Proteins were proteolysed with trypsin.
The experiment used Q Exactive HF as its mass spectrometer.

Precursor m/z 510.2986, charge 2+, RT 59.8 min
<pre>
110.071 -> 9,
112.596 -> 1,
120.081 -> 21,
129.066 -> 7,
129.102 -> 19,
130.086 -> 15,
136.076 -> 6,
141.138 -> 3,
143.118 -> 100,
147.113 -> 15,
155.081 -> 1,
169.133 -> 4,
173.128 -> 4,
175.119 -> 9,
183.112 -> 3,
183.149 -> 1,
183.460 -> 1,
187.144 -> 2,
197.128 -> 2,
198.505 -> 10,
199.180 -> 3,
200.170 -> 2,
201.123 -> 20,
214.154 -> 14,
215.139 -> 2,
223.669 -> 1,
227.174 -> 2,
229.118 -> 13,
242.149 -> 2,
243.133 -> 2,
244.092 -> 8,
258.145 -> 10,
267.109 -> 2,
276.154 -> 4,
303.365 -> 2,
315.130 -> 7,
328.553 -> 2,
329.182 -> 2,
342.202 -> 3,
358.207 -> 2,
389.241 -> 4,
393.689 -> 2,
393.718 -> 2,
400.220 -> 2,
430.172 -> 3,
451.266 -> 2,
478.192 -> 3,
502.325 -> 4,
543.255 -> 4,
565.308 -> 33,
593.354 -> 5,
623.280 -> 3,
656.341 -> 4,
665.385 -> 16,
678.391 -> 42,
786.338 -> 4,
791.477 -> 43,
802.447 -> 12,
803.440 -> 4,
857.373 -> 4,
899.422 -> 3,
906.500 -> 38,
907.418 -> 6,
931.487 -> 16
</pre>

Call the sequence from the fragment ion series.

The precursor sits at m/z 510.2986 with charge 2+, so the neutral mass is 1018.583 Da.

y series | from C-terminus | start H2O + H+ (19.018):
y1 175.119: +156.101 = R
y3 451.266: +276.147 = a gap that could be L/I + Y
y4 565.308: +114.042 = N
y5 678.391: +113.083 = L/I
y6 791.477: +113.086 = L/I
y7 906.500: +115.023 = D
Last y ion to whole peptide (MH+): 113.09 = L/I

b ladder, read from the N-terminal end, beginning with a proton (1.007):
b2 229.118: +228.111 = a gap that could be D + L/I, or E + V, or M + P
b3 342.202: +113.084 = L/I

Sequence with mass gaps: LDLLN<276.147>R. Any L could be I.

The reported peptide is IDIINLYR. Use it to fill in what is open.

The gap of 276.147 is LY, calculated 276.147.
Calculated mass 1018.581 Da; observed 1018.583 Da.

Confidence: 99%
Annotated peaks: imm Y = 136.076 | y_1 = 175.119 | a_2 = 201.123 | b_2 = 229.118 | b_3 = 342.202 | y_3 = 451.266 | y_4 = 565.308 | b_6-NH3 = 665.385 | y_5 = 678.391 | y_6 = 791.477 | y_7 = 906.500